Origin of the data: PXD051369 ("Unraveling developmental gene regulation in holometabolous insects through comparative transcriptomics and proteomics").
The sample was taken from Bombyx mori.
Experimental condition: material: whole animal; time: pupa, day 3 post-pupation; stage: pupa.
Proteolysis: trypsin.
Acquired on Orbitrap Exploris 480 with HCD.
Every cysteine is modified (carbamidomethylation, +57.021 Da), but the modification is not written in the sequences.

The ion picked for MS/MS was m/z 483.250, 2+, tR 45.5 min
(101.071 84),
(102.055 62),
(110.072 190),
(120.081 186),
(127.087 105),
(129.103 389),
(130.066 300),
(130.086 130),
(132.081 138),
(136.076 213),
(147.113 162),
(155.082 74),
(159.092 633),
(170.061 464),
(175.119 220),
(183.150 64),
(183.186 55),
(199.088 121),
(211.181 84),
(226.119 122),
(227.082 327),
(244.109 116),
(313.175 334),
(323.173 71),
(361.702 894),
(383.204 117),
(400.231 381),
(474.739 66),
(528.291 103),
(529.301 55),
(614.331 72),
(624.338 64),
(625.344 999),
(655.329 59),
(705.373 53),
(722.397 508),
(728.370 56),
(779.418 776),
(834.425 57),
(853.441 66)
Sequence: WGPPQPQR (confident)
PTMs: none | Theoretical neutral mass: 964.4879 Da | Explained intensity: 63% | Bond coverage: 6 of 7 | Protein: Uncharacterized protein (A0A8R1WHV7) | Position in protein: 998-1005 | Measured neutral mass: 964.485 Da
Peak assignments:
101.071 immonium Q
127.087 int. GP-CO
155.082 int. GP
159.092 immonium W
175.119 y1
226.119 int. PQ
244.109 b2
313.175 y5++
323.173 int. PPQ
361.702 y6++
383.204 y3-NH3
400.231 y3
474.739 parent-NH3++
528.291 y4
625.344 y5
705.373 y6-NH3
722.397 y6
779.418 y7